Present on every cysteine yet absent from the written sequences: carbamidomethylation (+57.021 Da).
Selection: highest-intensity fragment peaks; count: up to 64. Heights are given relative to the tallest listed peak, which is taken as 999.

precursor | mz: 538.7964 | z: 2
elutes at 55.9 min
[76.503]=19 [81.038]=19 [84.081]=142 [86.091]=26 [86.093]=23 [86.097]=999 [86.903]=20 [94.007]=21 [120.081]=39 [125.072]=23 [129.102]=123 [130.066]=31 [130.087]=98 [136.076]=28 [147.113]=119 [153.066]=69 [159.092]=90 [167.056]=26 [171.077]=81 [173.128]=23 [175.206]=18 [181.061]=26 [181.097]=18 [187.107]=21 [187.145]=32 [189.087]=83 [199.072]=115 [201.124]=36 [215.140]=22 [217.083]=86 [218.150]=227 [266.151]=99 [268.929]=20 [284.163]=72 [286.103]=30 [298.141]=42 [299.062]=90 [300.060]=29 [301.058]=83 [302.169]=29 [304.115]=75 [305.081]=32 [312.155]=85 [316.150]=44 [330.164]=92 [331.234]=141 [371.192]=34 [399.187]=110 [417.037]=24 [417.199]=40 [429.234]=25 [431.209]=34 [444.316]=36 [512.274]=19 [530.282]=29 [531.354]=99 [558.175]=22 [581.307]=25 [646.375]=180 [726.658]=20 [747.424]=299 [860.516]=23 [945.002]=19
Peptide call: (fo)-STLTDSLLAK
Certainty: leaning
Also possible: S(fo)TLTDSLLAK [doubtful]
Protein: Elongation factor 2 (SMACR_00852, A0A8S9A7J5); Location: 33-42; Organism: Sordaria macrospora; Neutral mass: 1075.578 Da
Identified fragments (top candidate): Imm-L/I (86.097) | y7 (747.424) | y2 (218.150) | y6 (646.375) | Imm-K-NH3 (84.081) | y3 (331.234) | y1-H2O (129.102) | y1 (147.113) | b2-H2O (199.072) | y5 (531.354) | y1-NH3 (130.087) | b3 (330.164) | b2 (217.083) | b3-H2O (312.155) | a2 (189.087) | int. TDS (304.115) | int. DSL (316.150) | int. DSL-H2O (298.141) | int. LTDS (417.199) | y4 (444.316) | y2-NH3 (201.124) | b4 (431.209) | int. TL-CO (187.145) | int. TDS-H2O (286.103) | parent-NH3 2+ (530.282) | a3 (302.169) | int. DSLL (429.234) | y8 (860.516) | int. TL (215.140)

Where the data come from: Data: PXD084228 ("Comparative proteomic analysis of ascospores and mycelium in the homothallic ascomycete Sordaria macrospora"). The sample was obtained from Sordaria macrospora. Sample conditions: genotype: wild type; medium: SWG medium. The proteins were cleaved with trypsin. Recorded with HCD fragmentation (instrument: Q Exactive HF).